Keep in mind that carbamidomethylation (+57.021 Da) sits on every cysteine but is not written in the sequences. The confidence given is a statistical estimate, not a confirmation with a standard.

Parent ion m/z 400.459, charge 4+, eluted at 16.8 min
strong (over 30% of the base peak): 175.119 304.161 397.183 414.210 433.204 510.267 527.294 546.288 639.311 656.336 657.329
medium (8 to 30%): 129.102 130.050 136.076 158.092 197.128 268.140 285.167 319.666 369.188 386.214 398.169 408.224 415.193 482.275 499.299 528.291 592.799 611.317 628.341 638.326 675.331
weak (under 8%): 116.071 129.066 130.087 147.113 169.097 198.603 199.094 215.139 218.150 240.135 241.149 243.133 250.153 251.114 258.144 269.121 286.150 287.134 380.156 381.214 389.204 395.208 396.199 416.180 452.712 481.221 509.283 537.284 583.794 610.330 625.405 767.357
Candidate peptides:
#1 EKPAVLGHDEAAYAK	90%
Elemental formula: C71H111N19O23 | Calculated monoisotopic mass: 1597.8100 Da | Share of listed intensity explained: 9% | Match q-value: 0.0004
Peak assignments:
129.102 → y1-H2O
130.087 → y1-NH3
136.076 → imm(Y)
147.113 → y1
169.097 → b3-H2O^2
218.150 → y2
240.135 → b2-H2O
258.144 → b2
381.214 → y3
396.199 → parent-NH3^4
408.224 → b4-H2O
452.712 → y8^2
481.221 → y9^2
767.357 → y7

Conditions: Protease used: trypsin. Mass spectrometer: Q Exactive HF. Fragmentation method: HCD.